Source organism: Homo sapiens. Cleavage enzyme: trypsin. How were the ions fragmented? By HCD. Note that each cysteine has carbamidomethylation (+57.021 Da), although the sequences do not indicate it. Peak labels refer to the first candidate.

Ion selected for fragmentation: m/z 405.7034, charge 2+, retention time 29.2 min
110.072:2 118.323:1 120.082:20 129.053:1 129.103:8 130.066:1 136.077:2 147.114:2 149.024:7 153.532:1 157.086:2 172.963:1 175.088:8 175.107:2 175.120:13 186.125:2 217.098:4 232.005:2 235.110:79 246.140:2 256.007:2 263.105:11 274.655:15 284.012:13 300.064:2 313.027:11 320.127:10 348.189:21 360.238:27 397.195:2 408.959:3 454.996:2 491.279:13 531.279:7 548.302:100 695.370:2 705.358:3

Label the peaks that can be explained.
immonium F (120.08), y1 (175.12), internal GK (186.13), a2 (235.11), y4++ (246.14), b2 (263.11), y5++ (274.66), b3 (320.13), y6++ (348.19), y3 (360.24), precursor-NH3++ (397.20), y4 (491.28), y5-NH3 (531.28), y5 (548.30), y6 (695.37)

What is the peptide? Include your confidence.
DFGMGKR
Certainty: confident, 98%
Also possible: none found

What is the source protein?
Cytochrome P450 2B6 (CYP2B6, P20813), residues 134 to 140.

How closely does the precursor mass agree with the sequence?
The m/z calculates to 405.7000, so the error is +8.4 ppm.

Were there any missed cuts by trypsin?
Missed cleavage count: 1; located after K6.